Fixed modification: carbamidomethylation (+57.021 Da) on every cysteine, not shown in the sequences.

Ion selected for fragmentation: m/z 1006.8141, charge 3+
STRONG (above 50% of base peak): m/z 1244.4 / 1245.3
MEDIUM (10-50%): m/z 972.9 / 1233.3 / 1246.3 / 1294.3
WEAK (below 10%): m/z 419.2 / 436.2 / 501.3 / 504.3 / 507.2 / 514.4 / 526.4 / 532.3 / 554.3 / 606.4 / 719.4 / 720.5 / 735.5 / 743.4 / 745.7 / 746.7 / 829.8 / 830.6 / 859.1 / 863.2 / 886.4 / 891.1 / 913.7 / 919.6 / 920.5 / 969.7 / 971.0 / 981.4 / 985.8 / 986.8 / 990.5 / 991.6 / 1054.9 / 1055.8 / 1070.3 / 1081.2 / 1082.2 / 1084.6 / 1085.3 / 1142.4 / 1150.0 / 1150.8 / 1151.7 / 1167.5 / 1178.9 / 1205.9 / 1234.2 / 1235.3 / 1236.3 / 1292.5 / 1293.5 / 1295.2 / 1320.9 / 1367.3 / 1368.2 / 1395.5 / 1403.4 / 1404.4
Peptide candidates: {"ITAFVPNDGCLNFIEENDEVLVAGFGR plus a sodium ion in place of a proton (+21.982 Da), site not determined": 0.90}
Organism: Homo sapiens
Measured neutral mass: 3017.420 Da
Marked peaks:
| m/z | ion |
|---|---|
| 1244.4 | y22++ |
| 972.9 | y17++ |
| 1367.3 | y24++ |
| 532.3 | b5+ |
| 507.2 | y5+ |
| 419.2 | y4-NH3+ |
| 719.4 | y7+ |
| 1084.6 | y10+ |
| 1081.2 | y19++ |
| 969.7 | y9+ |
| 606.4 | y6+ |
| 514.4 | b5-H2O+ |
| 720.5 | y7+ M+1 |
| 743.4 | b7+ |
| 436.2 | y4+ |

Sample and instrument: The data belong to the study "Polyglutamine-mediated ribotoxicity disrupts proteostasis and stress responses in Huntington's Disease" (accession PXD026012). Organisms in this study: Homo sapiens and Mus musculus. Enzyme: trypsin. The fragment scans are low resolution (about ±0.5 m/z).